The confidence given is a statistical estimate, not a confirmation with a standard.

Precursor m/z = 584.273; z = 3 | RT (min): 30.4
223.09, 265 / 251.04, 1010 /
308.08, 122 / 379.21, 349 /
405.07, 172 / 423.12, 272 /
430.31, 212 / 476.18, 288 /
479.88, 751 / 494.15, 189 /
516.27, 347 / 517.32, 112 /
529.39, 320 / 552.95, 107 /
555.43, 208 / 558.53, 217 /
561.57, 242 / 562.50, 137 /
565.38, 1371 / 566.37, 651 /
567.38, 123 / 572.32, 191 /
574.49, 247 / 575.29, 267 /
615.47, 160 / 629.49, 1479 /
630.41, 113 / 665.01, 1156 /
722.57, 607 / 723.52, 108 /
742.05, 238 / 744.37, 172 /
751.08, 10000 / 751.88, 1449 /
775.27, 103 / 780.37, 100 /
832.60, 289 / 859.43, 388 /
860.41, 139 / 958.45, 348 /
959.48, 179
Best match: SM(diox)GDAVTVVDEVHGFR
Est. probability: 90%
Molecular formula: C73H115N21O27S
Calculated monoisotopic mass: 1749.7992 Da
Protein match: Dye-decolorizing peroxidase (dyp, I6Y4U9)
Position in protein: 122-137
Taxon: Mycobacterium tuberculosis
Observed mass: 1749.797 Da
Order taken from the database: V6-T7, D10-V12, G14-R16
Peak labels: {"379.21": "y3", "516.27": "y4", "859.43": "y7", "430.31": "y7²⁺", "958.45": "y8", "479.88": "y8²⁺", "529.39": "y9²⁺", "629.49": "y11²⁺", "665.01": "y12²⁺", "722.57": "y13²⁺", "751.08": "y14²⁺", "832.60": "y15²⁺", "251.04": "b2", "423.12": "b4", "494.15": "b5", "742.05": "y14-H2O²⁺", "476.18": "b5-H2O", "575.29": "b6-H2O", "223.09": "a2", "517.32": "y4 isotope", "860.41": "y7 isotope", "959.48": "y8 isotope"}

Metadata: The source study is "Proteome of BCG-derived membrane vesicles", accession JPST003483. Sample from Mycobacterium tuberculosis variant bovis BCG. Vesicle proteins (10 µg) separated by 12% SDS-PAGE, Coomassie stained, 4 gel pieces per lane excised, reduced, alkylated, trypsin in-gel digested; nanoLC-MS/MS on Orbitrap Velos Pro with Advance UHPLC. Conditions of this sample: strain: BCG; material: membrane vesicles; extract: SDS-PAGE in-gel tryptic digest. The peptides result from digestion with trypsin. Data acquired on LTQ Orbitrap Velos Pro. Fragments were measured at unit resolution, so match them within 0.5 m/z.